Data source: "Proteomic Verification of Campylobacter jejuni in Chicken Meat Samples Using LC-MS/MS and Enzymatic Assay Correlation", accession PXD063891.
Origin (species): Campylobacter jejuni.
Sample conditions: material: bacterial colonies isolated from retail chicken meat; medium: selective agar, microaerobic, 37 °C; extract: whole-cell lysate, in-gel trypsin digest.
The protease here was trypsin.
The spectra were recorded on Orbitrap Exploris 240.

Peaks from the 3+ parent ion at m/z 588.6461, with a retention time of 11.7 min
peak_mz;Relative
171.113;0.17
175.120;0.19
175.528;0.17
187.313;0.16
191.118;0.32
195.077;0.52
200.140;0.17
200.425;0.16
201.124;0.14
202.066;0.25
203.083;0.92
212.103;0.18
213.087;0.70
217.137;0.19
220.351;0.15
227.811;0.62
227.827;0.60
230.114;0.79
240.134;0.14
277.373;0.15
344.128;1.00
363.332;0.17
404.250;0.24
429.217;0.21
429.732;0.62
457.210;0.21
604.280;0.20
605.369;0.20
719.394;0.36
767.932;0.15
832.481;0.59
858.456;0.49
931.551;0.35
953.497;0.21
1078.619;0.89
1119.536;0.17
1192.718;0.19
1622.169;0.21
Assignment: TQPDMIFVIDTVKEK
Confidence in the match: 90%
Precursor mass error: -0.6 ppm
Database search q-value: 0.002
Protein match: Small ribosomal subunit protein uS2 (rpsB, Q9PNB3)
Organism: Campylobacter jejuni
Measured neutral mass: 1762.916 Da
Stretches of unproven order: T1-Q2, P3-I6, D10-V12, K13-K15
Ion assignments: y3 +KEK (404.250), y6 +DTV (719.394), y7 +I (832.481), y8 +V (931.551), y9 +F (1078.619), b2 +TQ (230.114), b2-H2O (212.103), b2-NH3 (213.087), int(PDM) (344.128), int(PDMI) (457.210), int(PDMIF) (604.280)